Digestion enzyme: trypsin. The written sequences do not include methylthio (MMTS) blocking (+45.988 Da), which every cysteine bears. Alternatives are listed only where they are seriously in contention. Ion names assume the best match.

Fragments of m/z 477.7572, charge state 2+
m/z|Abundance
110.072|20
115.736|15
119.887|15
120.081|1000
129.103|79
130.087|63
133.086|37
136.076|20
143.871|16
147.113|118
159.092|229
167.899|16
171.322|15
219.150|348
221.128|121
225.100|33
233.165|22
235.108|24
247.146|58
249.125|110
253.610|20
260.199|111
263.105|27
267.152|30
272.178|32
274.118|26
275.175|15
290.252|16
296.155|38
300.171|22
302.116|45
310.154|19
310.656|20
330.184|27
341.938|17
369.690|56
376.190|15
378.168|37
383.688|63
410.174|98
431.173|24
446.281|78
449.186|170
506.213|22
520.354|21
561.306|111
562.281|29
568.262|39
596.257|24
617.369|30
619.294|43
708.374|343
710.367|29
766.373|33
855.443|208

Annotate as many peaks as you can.
147.113 is y1 +K, 260.199 is y2 +I, 446.281 is y3 +W, 561.306 is y4 +D, 708.374 is y5 +F, 855.443 is y6 +F, 247.146 is b2 +VF, 129.103 is y1-H2O, 130.087 is y1-NH3, 219.150 is a2, 235.108 is int FD-CO, 263.105 is int FD, 272.178 is int WI-CO, 274.118 is int DW-CO, 300.171 is int WI, 302.116 is int DW, 410.174 is int FFD, 449.186 is int FDW, 596.257 is int FFDW, 120.081 is imm F, 159.092 is imm W

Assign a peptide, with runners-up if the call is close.
  VFFDWIK, confident